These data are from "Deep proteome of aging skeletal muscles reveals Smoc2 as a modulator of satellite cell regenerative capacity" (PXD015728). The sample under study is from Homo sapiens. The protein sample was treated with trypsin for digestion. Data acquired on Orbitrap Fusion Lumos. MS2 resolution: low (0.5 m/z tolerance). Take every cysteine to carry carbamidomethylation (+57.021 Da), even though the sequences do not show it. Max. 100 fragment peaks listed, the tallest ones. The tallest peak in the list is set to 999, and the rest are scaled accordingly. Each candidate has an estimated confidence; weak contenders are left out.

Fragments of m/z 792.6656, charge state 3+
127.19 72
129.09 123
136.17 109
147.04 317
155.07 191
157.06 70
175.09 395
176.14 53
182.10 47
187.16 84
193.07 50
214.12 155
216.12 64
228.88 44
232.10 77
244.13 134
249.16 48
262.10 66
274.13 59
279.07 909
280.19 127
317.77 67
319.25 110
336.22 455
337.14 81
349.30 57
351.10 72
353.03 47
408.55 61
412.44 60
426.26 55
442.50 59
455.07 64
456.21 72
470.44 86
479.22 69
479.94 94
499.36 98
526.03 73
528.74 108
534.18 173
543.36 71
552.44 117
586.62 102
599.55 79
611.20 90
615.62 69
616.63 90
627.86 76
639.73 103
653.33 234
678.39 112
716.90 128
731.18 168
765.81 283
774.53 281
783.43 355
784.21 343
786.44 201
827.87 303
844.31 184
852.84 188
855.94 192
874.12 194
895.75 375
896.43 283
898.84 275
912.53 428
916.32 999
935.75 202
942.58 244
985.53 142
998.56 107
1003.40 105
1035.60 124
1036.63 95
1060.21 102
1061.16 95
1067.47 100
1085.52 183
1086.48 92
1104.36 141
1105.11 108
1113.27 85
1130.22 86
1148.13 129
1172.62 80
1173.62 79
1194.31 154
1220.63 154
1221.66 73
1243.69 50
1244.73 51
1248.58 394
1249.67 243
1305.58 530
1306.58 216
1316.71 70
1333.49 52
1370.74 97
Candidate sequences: {"GRHGSGSGQSSSYGPYGSGSGWSSS": "98%"}
Modified residues: none | Theoretical neutral mass: 2374.9799 Da | Precursor mass error: -2.1 ppm | Matched intensity: 26% | Protein: Hornerin (HRNR, Q86YZ3) | Order not fixed by the main ion series: G1-R2, G4-G6, S7-S10, P15-Y16, G17-S23
Assigned peaks:
1305.58 → b14
175.09 → y2-18
1248.58 → b13
783.43 → b16^2+
774.53 → b16-18^2+
1249.67 → b13 iso1
653.33 → b14^2+
1306.58 → b14 iso1
1085.52 → b12
534.18 → b6-18 or b12-18^2+
214.12 → b2
552.44 → b6
678.39 → b8-18
136.17 → Imm-Y
998.56 → b11
1067.47 → b12-18
1086.48 → b12 iso1
351.10 → b3
456.21 → b10^2+
543.36 → b12^2+
262.10 → y3-18
193.07 → y2